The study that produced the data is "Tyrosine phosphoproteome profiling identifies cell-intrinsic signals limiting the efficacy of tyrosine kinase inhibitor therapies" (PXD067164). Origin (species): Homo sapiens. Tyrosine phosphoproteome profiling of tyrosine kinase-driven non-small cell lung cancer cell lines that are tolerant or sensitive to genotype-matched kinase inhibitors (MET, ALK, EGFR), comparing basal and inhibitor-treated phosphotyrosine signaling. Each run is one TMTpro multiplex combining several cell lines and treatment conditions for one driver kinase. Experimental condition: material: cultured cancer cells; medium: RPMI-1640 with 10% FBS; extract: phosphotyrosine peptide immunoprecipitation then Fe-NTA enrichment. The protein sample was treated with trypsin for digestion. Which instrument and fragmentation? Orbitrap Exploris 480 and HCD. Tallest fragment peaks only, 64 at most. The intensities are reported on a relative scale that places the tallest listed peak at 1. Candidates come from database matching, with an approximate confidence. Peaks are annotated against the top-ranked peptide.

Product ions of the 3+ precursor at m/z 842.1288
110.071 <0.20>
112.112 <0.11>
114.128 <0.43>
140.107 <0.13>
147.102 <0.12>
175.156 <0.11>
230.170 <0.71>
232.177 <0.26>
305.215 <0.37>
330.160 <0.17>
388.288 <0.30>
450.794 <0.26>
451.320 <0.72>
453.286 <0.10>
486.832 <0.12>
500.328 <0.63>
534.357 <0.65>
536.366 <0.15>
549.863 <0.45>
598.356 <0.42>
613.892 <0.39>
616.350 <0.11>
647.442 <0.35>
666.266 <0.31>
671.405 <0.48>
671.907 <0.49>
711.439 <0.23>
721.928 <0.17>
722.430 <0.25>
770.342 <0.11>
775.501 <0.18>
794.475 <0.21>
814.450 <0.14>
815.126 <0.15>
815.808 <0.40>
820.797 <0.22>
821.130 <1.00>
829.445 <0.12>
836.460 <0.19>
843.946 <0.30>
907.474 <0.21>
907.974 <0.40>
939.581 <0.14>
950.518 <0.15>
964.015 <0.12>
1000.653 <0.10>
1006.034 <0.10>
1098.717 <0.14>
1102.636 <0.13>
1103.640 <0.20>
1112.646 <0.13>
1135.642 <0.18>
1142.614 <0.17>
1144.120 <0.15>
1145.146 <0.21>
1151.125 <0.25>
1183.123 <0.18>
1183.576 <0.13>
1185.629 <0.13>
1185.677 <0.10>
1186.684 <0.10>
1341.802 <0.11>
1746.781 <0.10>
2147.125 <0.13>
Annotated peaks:
y1 +K[+304.2071]	451.320
y2 +M[+15.9949]	598.356
y3 +I	711.439
y6 +TY[+79.9663]Q	1183.576
b2++ +[+304.2071]-YK[+304.2071]	450.794
b3++ +V	500.328
b4 +V	1098.717
b4++	549.863
b5++ +Q	613.892
b6 +D	1341.802
b6++	671.405
b7++ +T	721.928
b9++ +Y[+79.9663]Q	907.474
b10++ +I	964.015
y2-CH4SO	534.357
y3-CH4SO	647.442
y4-CH4SO	775.501
precursor-CH4SO+++	820.797
precursor-NH3+++	836.460
cleaved tag	305.215
b6++ iso1	671.907
b7++ iso1	722.430
b9++ iso1	907.974
Best match: [+304.2071]-YK[+304.2071]VVQDTY[+79.9663]QIM[+15.9949]K[+304.2071] (99%)
Modifications: a TMTpro tag on the N-terminus, a TMTpro tag on K2, phosphorylation on Y8, oxidation on M11 and a TMTpro tag on K12; Formula: C93[13C]21H186N19[15N]6O33PS; Monoisotopic mass: 2523.3630 Da; Precursor error: +0.6 ppm; Share of listed intensity explained: 47%; Bonds covered: 9 of 11; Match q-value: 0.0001; Protein match: Hepatocyte growth factor-regulated tyrosine kinase substrate (HGS, O14964); Stretches of unproven order: Y1-K2, Y8-Q9